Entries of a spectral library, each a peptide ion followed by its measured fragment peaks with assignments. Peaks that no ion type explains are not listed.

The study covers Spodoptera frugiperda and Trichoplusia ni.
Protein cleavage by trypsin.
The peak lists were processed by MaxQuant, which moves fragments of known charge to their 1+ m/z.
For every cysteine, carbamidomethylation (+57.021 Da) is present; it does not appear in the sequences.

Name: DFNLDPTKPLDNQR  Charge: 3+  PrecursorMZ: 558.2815
120.08 37 F immonium
175.12 10 y1+
235.11 82 a2+
263.10 15 b2+
314.13 5 int DPT
327.20 24 int PTK
377.14 7 b3+
417.22 19 y3+
532.25 6 y4+
645.33 5 y5+
742.38 100 y6+
870.48 20 y7+
971.53 7 y8+
1068.58 39 y9+
1183.61 6 y10+
1410.74 5 y12+
Conf.: 99%

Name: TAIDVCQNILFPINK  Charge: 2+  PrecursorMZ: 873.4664
120.08 21 F immonium
129.10 17 y1-H2O+
130.09 7 y1-NH3+
133.04 5 C(cam) immonium
145.10 23 a2+
147.11 12 y1+
173.09 43 b2+
183.15 9 int PI-CO
201.12 5 int ID-CO
211.14 9 int PI
228.13 5 int NI
229.12 7 int ID
243.14 4 y2-H2O+
244.13 8 y2-NH3+
245.13 4 int FP
261.16 50 y2+
286.18 6 b3+
289.10 10 int CQ
300.16 6 int AID
325.19 13 int PIN
374.24 6 y3+
383.19 5 b4-H2O+
401.20 20 b4+
403.14 9 int CQN
453.28 4 y4-H2O+
454.27 5 y4-NH3+
471.29 100 y4+
500.27 6 b5+
516.22 9 int CQNI
618.36 24 y5+
731.45 10 y6+
958.58 5 y8+
1015.48 4 b9+
1246.66 8 y10+
1460.75 5 y12+
Conf.: 99%